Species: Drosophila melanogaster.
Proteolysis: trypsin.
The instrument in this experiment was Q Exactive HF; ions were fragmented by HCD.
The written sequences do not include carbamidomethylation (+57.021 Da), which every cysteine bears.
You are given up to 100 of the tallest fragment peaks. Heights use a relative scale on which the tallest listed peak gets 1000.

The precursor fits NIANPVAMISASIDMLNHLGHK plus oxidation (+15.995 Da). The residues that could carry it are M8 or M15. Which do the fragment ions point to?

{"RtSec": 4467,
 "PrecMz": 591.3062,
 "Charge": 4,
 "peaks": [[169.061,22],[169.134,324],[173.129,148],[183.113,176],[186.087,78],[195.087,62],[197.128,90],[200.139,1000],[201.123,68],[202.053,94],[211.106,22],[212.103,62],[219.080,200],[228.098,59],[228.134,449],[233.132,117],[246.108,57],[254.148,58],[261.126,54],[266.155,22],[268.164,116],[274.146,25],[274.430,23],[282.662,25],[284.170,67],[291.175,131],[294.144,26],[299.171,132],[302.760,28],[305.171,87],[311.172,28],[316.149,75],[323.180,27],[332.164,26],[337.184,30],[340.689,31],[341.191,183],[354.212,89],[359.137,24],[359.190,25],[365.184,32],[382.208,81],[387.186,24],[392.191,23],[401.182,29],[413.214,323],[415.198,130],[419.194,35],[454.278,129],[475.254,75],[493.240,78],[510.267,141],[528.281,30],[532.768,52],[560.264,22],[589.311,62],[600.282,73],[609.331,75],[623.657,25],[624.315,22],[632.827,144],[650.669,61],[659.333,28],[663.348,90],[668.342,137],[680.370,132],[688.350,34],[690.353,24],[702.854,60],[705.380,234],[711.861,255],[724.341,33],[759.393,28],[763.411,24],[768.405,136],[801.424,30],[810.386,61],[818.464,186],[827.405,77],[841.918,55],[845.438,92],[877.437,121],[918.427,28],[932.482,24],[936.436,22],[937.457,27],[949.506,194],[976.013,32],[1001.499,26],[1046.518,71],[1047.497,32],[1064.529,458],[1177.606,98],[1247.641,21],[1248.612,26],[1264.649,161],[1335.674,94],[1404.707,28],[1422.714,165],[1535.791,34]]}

Looking at y13(2+) at 711.861, y8 at 949.506 and y9 at 1064.529, the match is with M8, not with M15. Modification site M8, peptide NIANPVAM(ox)ISASIDMLNHLGHK.

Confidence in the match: almost certain
Fragment assignments:
169.134 PV-CO internal
173.129 IS-CO internal
183.113 IS-H2O internal
186.087 AN internal
195.087 GH internal
197.128 PV internal
200.139 a2
201.123 IS internal
211.106 b2-NH3
212.103 NP internal
219.080 AM(ox) internal
228.098 SAS-H2O internal
228.134 b2
233.132 M(ox)I-CO internal
246.108 SAS internal
261.126 M(ox)I internal
268.164 PVA internal
284.170 y2
299.171 b3
311.172 NPV internal
316.149 SID internal
323.180 y3-H2O
332.164 AM(ox)I internal
341.191 y3
359.190 ISAS internal
382.208 ANPV internal
387.186 ASID internal
413.214 b4
415.198 PVAM(ox) internal
419.194 AM(ox)IS internal
454.278 y4
475.254 y8(2+)
493.240 b5-NH3
510.267 b5
528.281 PVAM(ox)I internal
532.768 y9(2+)
589.311 y10(2+)
609.331 b6
624.315 y11-NH3(2+)
632.827 y11(2+)
650.669 y18(3+)
659.333 y12-H2O(2+)
663.348 b7-NH3
668.342 y12(2+)
680.370 b7
688.350 y6-NH3
702.854 y13-H2O(2+)
705.380 y6
711.861 y13(2+)
759.393 y14-H2O(2+)
763.411 b8-CH4SO
768.405 y14(2+)
810.386 b8-NH3
818.464 y7
827.405 b8
841.918 y15(2+)
845.438 y16-CH4SO(2+)
877.437 y16(2+)
932.482 y8-NH3
949.506 y8
1046.518 y9-H2O
1047.497 y9-NH3
1064.529 y9
1177.606 y10
1264.649 y11
1335.674 y12
1404.707 y13-H2O
1422.714 y13
1535.791 y14